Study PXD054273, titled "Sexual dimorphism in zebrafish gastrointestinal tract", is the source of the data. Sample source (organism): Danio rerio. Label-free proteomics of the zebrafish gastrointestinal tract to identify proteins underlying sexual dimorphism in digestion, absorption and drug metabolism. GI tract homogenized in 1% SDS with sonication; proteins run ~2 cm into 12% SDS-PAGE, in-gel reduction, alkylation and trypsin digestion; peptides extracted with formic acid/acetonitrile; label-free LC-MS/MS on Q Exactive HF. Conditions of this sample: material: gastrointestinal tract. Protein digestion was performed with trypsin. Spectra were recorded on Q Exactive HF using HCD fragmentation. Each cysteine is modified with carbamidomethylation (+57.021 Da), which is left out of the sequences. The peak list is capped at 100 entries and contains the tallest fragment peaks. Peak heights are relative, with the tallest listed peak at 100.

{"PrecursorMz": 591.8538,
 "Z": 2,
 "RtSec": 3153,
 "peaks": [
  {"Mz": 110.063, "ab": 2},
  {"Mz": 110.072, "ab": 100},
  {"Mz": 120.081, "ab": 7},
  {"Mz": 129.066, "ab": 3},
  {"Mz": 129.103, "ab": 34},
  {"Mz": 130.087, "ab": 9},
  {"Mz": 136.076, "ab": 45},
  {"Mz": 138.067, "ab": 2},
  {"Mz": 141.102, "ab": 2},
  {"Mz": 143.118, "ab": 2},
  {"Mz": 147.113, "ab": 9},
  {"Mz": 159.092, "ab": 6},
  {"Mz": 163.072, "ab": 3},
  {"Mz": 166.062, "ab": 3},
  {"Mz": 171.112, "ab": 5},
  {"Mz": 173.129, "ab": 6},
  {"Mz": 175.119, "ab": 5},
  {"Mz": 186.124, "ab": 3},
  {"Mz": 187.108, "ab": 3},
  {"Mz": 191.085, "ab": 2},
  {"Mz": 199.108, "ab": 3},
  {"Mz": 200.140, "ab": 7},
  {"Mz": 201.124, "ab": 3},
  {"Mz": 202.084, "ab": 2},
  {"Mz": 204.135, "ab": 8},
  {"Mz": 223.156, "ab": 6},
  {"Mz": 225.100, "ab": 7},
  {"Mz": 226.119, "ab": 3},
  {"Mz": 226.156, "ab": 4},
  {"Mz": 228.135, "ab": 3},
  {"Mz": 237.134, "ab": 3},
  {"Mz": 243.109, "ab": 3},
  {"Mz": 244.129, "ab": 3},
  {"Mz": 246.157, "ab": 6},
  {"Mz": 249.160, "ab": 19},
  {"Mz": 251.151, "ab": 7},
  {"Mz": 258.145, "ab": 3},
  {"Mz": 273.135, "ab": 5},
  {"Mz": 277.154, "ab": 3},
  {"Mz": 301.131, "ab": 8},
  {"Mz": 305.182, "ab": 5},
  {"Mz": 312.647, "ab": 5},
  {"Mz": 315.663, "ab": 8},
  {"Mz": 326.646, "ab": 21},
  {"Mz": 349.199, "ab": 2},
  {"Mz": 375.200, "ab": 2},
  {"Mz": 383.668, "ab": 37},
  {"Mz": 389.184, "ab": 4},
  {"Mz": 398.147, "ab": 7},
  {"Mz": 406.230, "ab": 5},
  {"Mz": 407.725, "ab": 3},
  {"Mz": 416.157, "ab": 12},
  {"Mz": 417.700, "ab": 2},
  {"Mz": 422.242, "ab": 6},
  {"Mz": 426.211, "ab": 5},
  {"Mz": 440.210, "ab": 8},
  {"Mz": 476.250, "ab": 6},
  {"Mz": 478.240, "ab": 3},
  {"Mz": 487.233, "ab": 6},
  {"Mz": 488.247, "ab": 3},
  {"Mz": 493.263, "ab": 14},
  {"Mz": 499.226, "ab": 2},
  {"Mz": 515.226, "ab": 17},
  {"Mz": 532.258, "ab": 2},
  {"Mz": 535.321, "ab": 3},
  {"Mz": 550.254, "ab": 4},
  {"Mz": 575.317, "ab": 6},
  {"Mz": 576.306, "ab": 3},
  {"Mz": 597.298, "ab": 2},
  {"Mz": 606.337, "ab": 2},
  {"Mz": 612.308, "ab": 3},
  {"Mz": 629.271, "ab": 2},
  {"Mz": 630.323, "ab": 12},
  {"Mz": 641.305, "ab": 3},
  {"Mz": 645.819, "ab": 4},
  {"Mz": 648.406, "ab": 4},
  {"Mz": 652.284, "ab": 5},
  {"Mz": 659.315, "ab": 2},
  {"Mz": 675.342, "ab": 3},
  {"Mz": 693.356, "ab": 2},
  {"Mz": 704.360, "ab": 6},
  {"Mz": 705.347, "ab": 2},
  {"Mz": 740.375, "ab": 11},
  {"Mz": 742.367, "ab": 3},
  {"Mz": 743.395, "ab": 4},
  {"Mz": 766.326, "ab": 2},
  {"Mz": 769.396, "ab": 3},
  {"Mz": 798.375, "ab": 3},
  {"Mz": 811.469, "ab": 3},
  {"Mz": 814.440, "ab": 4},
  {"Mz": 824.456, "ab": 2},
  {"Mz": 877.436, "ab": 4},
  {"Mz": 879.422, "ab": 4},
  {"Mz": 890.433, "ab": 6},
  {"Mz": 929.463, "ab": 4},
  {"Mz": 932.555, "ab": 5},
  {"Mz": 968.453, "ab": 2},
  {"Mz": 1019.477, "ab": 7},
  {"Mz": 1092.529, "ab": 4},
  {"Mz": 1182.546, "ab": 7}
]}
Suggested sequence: HLLGQFGAIVK
Est. probability: 0.40
Alternative assignments: something else, 0.60
Ion assignments:
| m/z | ion |
|---|---|
| 110.072 | imm(H) |
| 120.081 | imm(F) |
| 129.103 | y1-18 |
| 130.087 | y1-17 |
| 147.113 | y1 |
| 223.156 | a2 |
| 251.151 | b2 |
| 824.456 | b8 |
| 932.555 | y9 |
Likely co-fragmented peptide: HYDVHNLYGLSHTKPTYDALHSTTGK (5+, m/z 591.89): y2 204.135, b2 301.131, y3 305.182, y4 406.230, b3 416.157, y5 493.263, b4 515.226, y6 630.323, b5 652.284, b6 766.326, y8 814.440, y9 929.463, y10 1092.529